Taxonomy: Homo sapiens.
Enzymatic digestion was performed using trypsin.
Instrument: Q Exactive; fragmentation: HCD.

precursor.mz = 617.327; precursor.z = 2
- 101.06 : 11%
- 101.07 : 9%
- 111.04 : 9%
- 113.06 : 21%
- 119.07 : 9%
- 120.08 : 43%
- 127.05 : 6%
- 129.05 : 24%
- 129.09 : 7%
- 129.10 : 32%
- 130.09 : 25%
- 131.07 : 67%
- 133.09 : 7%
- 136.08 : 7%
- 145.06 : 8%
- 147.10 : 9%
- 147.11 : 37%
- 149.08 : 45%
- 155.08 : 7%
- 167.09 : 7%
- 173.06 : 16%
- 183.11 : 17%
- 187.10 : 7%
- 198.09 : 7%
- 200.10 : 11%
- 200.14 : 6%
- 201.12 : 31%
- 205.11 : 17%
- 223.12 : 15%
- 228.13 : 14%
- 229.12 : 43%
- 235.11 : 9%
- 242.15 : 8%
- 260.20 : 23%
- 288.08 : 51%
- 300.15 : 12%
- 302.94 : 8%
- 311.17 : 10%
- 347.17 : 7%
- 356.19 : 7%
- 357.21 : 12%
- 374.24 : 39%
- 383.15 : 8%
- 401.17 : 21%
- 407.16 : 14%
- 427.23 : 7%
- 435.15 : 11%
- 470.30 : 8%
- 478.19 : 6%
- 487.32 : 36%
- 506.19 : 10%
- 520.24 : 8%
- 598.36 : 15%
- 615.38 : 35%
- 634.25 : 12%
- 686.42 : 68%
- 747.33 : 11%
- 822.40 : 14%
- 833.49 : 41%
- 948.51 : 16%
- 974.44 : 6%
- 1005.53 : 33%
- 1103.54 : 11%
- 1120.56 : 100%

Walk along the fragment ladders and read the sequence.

Neutral precursor mass: 1232.639 Da, from m/z 617.327 at charge 2+.

y ladder, starting at 19.018 for water plus a proton, read from the C-terminus:
y1 147.11: +128.09 = K
y2 260.20: +113.09 = L/I
y3 374.24: +114.04 = N
y4 487.32: +113.08 = L/I
y5 615.38: +128.06 = Q
y6 686.42: +71.04 = A
y7 833.49: +147.07 = F
y8 948.51: +115.02 = D
y9 1005.53: +57.02 = G
y10 1120.56: +115.03 = perhaps D
Gap between the last y ion and the whole peptide (MH+): 113.09 = L/I

b ladder, read from the N-terminal end, beginning with a proton (1.007):
b2 229.12: +228.11 = a gap that fits D + L/I, or E + V, or M + P (order open)
b4 401.17: +172.05 = a gap that fits D + G (order open)
b(n) 747.33: +346.16 = residues not identified by this step

Combined: L(115.03 Da)GDFAQLNLK. These steps give only the mass of each gap. Leu and Ile weigh the same, so both are written L.

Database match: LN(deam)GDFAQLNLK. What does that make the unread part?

115.03 = N(deam) (calculated 115.027)
Peptide mass: 1232.640 Da (calculated).

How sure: near certain
Fragment ions:
101.07: imm. Q
120.08: imm. F
129.10: y1-H2O
130.09: y1-NH3
145.06: int(N(deam)G-CO)
147.11: y1
173.06: int(N(deam)G)
200.10: int(AQ)
200.14: int(LN-CO)
201.12: a2
228.13: int(LN)
229.12: b2
242.15: int(QL)
260.20: y2
288.08: int(N(deam)GD)
347.17: int(FAQ)
356.19: int(QLN)
357.21: y3-NH3
374.24: y3
383.15: b4-H2O
401.17: b4
427.23: int(AQLN)
435.15: int(N(deam)GDF)
470.30: y4-NH3
487.32: y4
598.36: y5-NH3
615.38: y5
686.42: y6
747.33: b7
833.49: y7
948.51: y8
1005.53: y9
1103.54: y10-NH3
1120.56: y10